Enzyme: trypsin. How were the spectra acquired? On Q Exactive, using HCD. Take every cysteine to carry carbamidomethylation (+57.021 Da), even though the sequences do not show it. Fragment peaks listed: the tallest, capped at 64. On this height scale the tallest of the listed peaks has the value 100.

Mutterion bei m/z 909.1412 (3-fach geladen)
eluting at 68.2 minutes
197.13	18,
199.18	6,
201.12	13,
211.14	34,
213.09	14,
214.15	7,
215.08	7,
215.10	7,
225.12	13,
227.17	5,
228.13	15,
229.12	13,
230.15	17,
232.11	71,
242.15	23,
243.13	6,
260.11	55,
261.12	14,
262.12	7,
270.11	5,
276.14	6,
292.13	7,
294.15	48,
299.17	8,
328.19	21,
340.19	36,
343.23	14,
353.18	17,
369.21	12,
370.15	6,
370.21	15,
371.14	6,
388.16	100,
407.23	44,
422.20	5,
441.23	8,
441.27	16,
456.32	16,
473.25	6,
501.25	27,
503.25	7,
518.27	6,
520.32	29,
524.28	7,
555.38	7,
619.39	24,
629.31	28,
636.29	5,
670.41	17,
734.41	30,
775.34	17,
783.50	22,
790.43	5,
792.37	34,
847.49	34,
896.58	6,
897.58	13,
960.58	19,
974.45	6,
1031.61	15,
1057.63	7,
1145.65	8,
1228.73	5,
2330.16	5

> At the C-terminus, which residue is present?
Lysine (K)

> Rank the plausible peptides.
- CVQIQYPIETGSGFNALIDVLLM(+15.99)K (confidence 0.99)

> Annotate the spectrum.
199.18 is internal-LI-CO | 201.12 is internal-ID-CO | 211.14 is internal-PI | 214.15 is internal-QI-CO | 215.10 is internal-DV | 225.12 is internal-IE-H2O | 227.17 is internal-LI | 228.13 is internal-VQ | 229.12 is internal-ID | 230.15 is y2-CH4SO+ | 232.11 is a2+ | 242.15 is internal-QI | 243.13 is internal-IE | 260.11 is b2+ | 261.12 is internal-YP | 262.12 is internal-FN | 276.14 is y2-H2O+ | 292.13 is internal-QY | 294.15 is y2+ | 299.17 is internal-NAL | 328.19 is internal-IDV | 340.19 is internal-PIE | 343.23 is y3-CH4SO+ | 370.15 is b3-H2O+ | 370.21 is internal-QIQ | 371.14 is b3-NH3+ | 388.16 is b3+ | 407.23 is y3+ | 441.23 is internal-PIET | 441.27 is internal-LIDV | 456.32 is y4-CH4SO+ | 473.25 is a4+ | 501.25 is b4+ | 503.25 is internal-YPIE | 520.32 is y4+ | 555.38 is y5-CH4SO+ | 619.39 is y5+ | 629.31 is b5+ | 670.41 is y6-CH4SO+ | 734.41 is y6+ | 775.34 is b6-NH3+ | 783.50 is y7-CH4SO+ | 792.37 is b6+ | 847.49 is y7+ | 896.58 is y8-CH4SO+ | 960.58 is y8+ | 1031.61 is y9+ | 1145.65 is y10+ | 1228.73 is y11-CH4SO+

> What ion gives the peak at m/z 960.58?
For m/z 960.58, the assignment is y8+: the last 8 residues (LIDVLLMK), charge 1+.

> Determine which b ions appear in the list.
b2, b3, b4, b5 and b6.

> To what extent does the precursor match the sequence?
Theoretical m/z 909.1362; mass error +5.5 ppm.